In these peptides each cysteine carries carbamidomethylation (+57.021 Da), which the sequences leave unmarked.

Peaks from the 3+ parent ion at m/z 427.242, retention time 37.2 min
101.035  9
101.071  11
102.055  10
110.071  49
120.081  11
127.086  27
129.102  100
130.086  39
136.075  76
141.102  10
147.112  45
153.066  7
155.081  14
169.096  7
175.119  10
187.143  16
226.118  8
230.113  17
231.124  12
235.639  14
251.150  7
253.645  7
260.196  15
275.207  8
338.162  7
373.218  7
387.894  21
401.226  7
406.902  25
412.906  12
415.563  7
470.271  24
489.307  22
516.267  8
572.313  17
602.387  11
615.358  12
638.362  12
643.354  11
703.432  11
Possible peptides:
1. (carb)-GPNKHTLTQIK | confident, 99%
Matched intensity: 42%
Bonds covered: 6 of 10
Source protein: T-complex protein 1 subunit zeta (CCT6A, P40227)
Neutral mass: 1278.704 Da
Order not fixed by the main ion series: P2-H5, T8-Q9
Peak annotations:
  101.04 b1
  101.07 imm. Q
  110.07 imm. H
  129.10 y1-H2O
  130.09 y1-NH3
  147.11 y1
  260.20 y2
  489.31 y4
  602.39 y5
  703.43 y6

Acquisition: The sample comes from Homo sapiens. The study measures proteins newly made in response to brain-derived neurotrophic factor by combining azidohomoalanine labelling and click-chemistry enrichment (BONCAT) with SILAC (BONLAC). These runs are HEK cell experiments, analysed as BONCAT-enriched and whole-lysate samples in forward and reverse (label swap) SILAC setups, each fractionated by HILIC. Conditions of this sample: material: cultured cells; fraction: HILIC fraction 13. Digestion protease: trypsin. Tandem mass spectra were obtained by HCD.